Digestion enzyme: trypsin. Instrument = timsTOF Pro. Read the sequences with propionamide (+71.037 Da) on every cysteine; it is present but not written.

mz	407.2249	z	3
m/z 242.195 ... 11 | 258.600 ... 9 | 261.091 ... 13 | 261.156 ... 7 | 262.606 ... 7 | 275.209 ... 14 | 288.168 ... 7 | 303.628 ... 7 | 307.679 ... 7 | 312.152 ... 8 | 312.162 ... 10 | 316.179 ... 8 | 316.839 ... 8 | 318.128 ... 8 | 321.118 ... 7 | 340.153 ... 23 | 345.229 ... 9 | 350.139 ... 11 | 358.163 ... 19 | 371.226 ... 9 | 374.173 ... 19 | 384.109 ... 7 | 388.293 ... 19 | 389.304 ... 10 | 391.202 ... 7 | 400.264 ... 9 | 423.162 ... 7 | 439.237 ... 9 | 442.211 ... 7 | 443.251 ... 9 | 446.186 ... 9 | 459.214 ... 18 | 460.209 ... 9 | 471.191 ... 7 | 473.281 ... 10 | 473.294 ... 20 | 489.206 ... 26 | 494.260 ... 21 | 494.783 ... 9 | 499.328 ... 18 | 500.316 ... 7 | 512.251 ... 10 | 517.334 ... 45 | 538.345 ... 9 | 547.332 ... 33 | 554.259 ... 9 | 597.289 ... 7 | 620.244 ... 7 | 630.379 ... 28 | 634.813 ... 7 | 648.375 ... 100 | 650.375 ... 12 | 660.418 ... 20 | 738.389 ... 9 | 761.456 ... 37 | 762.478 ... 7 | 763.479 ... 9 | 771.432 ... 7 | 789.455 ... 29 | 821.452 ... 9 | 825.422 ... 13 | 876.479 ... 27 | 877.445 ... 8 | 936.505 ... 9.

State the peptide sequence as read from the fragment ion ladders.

With m/z 407.2249 and charge 3+, the precursor has a neutral mass of 1218.653 Da.

y fragments, read from the C-terminus, starting with one water and one proton (19.018):
y2 275.209: +256.191 = tentatively K + K
y3 388.293: +113.084 = L/I
y4 517.334: +129.041 = E
y5 648.375: +131.041 = M
y6 761.456: +113.081 = L/I
y7 876.479: +115.023 = D
Gap between the last y ion and the whole peptide (MH+): 343.18 = a gap, not read here

From these steps alone: [gap 343.18]DLMEL[gap 256.191]. L = Leu or Ile.

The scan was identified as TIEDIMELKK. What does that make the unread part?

The gap of 343.18 is TIE, calculated 343.174.
The gap of 256.191 is KK, calculated 256.190.
The whole peptide comes to 1218.653 Da, against 1218.653 measured.

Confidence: 0.99
What each peak is: y2 = 275.209 | y5-NH3++ = 316.179 | int IED = 358.163 | int ELK = 371.226 | int IME = 374.173 | y3 = 388.293 | b4 = 459.214 | y8-H2O++ = 494.260 | y4-H2O = 499.328 | y4-NH3 = 500.316 | y4 = 517.334 | y5 = 648.375 | y6 = 761.456 | y7 = 876.479